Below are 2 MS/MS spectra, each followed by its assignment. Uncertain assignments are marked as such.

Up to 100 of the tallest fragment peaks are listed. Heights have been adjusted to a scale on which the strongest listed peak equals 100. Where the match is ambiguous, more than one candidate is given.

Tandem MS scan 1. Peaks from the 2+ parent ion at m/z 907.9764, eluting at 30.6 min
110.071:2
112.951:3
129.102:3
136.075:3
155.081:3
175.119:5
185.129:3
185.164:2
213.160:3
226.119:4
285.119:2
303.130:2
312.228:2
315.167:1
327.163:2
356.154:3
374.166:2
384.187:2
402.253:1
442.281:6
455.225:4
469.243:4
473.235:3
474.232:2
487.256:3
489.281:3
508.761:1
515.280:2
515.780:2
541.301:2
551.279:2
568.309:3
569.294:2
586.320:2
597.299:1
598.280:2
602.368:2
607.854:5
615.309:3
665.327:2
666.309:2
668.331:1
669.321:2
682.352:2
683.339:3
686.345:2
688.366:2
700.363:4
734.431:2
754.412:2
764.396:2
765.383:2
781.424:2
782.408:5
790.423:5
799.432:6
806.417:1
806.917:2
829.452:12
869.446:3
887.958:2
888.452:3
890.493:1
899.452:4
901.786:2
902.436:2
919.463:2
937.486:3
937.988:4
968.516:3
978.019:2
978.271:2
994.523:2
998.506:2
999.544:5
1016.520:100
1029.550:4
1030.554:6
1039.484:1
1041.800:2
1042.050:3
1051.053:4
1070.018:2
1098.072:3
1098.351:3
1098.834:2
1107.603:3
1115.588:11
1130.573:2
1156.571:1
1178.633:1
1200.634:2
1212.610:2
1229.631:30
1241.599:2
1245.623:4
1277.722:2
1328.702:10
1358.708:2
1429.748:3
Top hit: IASNTVNVPEGMLSGAVR [possible]; or IASNTVNVPEGMISGAVR [possible]
Assignments, taking the likeliest candidate:
175.119 y1 +R
489.281 y5
602.368 y6 +L
790.423 y8 +GM
919.463 y9 +E
1016.520 y10 +P
508.761 y10^2+
1115.588 y11 +V
1229.631 y12 +N
1328.702 y13 +V
1429.748 y14 +T
185.129 b2 +IA
487.256 b5 +SNT
586.320 b6 +V
700.363 b7 +N
799.432 b8 +V
902.436 y9-17
998.506 y10-18
1212.610 y12-17
806.917 y16-18^2+
469.243 b5-18
568.309 b6-18
569.294 b6-17
682.352 b7-18
683.339 b7-17
781.424 b8-18
782.408 b8-17
285.119 internal SNT-18
303.130 internal SNT
315.167 internal NTV
374.166 internal ASNT

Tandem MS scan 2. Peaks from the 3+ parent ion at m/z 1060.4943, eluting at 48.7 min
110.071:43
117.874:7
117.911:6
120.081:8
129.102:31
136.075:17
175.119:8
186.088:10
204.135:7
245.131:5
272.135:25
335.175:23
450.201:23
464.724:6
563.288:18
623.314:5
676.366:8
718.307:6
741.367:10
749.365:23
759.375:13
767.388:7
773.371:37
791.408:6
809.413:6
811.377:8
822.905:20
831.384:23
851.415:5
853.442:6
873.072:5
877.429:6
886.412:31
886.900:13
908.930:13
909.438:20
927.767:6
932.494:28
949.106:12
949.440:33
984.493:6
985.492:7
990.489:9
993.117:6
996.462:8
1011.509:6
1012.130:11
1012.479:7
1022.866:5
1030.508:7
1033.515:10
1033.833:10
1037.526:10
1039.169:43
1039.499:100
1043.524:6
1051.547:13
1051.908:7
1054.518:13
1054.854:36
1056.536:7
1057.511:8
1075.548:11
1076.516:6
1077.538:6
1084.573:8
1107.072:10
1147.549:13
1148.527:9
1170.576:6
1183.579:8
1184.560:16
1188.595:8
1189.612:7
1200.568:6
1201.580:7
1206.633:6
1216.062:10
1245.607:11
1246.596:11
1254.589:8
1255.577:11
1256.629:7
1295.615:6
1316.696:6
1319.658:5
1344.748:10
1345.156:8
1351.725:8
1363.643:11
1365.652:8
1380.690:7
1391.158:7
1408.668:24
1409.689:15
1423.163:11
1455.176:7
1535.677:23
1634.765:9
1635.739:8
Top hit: RDPMAM[+15.9949]LPFIGYHVGDYWQHWLDMGK [likely]; or RDPM[+15.9949]AMLPFIGYHVGDYWQHWLDMGK [unlikely]
Protein match: Phosphoenolpyruvate carboxykinase [GTP] (pckG, B2URF0)
Assignments, taking the likeliest candidate:
204.135 y2 +GK
335.175 y3 +M
450.201 y4 +D
563.288 y5 +L
749.365 y6 +W
886.412 y7 +H
1200.568 y9 +WQ
1363.643 y10 +Y
1535.677 y12 +GD
1634.765 y13 +V
996.462 y16^2+ +GYH
272.135 b2 +RD
718.307 b6
831.384 b7 +L
464.724 b8^2+ +P
1188.595 b10 +FI
1245.607 b11 +G
623.314 b11^2+
1408.668 b12 +Y
773.371 b13^2+ +H
822.905 b14^2+ +V
851.415 b15^2+ +G
908.930 b16^2+ +D
1147.549 b19^2+ +YWQ
1216.062 b20^2+ +H
1365.652 b22^2+ +WL
1423.163 b23^2+ +D
129.102 y1-18
767.388 b7-64
1011.509 b9-64
1057.511 b9-18
1170.576 b10-18
1380.690 a12
1039.169 precursor-64^3+
110.071 imm H
120.081 imm F
136.075 imm Y
909.438 b16^2+ 13C
1039.499 precursor-64^3+ 13C
1201.580 y9 13C

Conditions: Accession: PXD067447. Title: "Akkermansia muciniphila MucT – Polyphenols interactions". Organism of origin: Akkermansia muciniphila ATCC BAA-835. Conditions of this sample: strain: MucT (ATCC BAA-835); material: cells; medium: basal medium; treatment: vehicle control; time: 21 h. Cleaved with trypsin. Instrument and fragmentation method: Orbitrap Exploris 480, HCD.